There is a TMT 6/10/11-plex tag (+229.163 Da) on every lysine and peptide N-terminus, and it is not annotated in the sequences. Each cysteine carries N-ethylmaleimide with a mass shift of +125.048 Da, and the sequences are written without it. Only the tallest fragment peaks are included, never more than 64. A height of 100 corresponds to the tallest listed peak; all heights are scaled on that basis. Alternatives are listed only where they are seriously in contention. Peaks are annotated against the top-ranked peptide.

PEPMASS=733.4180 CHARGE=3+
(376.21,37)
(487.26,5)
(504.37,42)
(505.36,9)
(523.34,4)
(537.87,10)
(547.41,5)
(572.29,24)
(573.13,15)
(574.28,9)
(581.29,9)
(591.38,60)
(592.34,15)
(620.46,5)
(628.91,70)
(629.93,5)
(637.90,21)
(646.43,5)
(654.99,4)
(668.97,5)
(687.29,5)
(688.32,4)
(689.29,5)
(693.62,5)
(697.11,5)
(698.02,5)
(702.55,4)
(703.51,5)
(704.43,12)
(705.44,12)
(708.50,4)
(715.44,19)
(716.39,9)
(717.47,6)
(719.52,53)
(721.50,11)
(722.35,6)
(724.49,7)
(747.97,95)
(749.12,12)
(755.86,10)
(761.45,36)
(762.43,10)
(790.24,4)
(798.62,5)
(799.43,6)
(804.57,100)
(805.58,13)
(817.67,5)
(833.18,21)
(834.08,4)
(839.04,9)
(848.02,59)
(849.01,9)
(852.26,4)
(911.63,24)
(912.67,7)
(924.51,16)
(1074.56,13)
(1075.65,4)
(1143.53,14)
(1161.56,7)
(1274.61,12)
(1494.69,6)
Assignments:
y1: 376.21
y2: 504.37
y3: 591.38
y4: 704.43
y5: 761.45
y6: 924.51
b5: 911.63
b6: 1074.56
b6++: 537.87
b7: 1161.56
b7++: 581.29
b8: 1274.61
b8++: 637.90
b9++: 719.52
b10: 1494.69
b10++: 747.97
b11++: 804.57
b12++: 848.02
y2-NH3: 487.26
b7-H2O: 1143.53
b7-H2O++: 572.29
b8-H2O++: 628.91
b12-H2O++: 839.04
y2 iso1: 505.36
y3 iso1: 592.34
y5 iso1: 762.43
b5 iso1: 912.67
b6 iso1: 1075.65
Best hit: NLCLLYSLYGISQK
Confidence in the match: 0.99
Modified residues: only the fixed ones | Precursor mass error: +4.5 ppm | Share of listed intensity explained: 75% | Bonds covered: 9 of 13 | Observed mass: 2197.232 Da | Order not shown by the fragments: N1-L5

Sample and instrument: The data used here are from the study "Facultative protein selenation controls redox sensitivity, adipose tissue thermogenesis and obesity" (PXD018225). Sample species: Mus musculus. The sample was digested using trypsin. Instrument: LTQ Orbitrap Velos; fragmentation: CID. Fragment m/z values are accurate only to about 0.5.